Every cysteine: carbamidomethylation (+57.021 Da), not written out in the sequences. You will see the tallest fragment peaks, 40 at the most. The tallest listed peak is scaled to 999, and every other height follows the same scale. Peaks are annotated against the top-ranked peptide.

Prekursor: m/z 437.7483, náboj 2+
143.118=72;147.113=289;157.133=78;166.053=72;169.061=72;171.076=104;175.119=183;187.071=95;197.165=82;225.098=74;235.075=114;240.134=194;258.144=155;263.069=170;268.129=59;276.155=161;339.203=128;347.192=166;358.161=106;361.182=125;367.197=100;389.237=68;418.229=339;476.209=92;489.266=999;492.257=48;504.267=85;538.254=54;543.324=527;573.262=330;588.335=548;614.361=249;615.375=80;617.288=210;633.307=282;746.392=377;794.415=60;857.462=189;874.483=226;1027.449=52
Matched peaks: 147.113: y1; 276.155: y2; 389.237: y3; 504.267: y4; 633.307: y5; 746.392: y6; 258.144: y2-H2O; 874.483: precursor
Peptide call: KIEDLEK
Probability: 0.90
Competing matches: none
PTMs: none
Monoisotopic mass: 873.4807 Da
Precursor neutral mass: 873.482 Da

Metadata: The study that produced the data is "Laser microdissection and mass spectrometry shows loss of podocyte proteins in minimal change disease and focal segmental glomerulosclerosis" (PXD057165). Species sampled: Homo sapiens. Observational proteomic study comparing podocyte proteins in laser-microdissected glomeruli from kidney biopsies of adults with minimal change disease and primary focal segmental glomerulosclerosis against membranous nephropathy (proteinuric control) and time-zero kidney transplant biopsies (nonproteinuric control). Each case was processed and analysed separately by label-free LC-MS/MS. Conditions of this sample: material: kidney glomeruli (laser-microdissected, FFPE biopsy); clinical group: membranous nephropathy. Proteins were proteolysed with trypsin. Run on Q Exactive.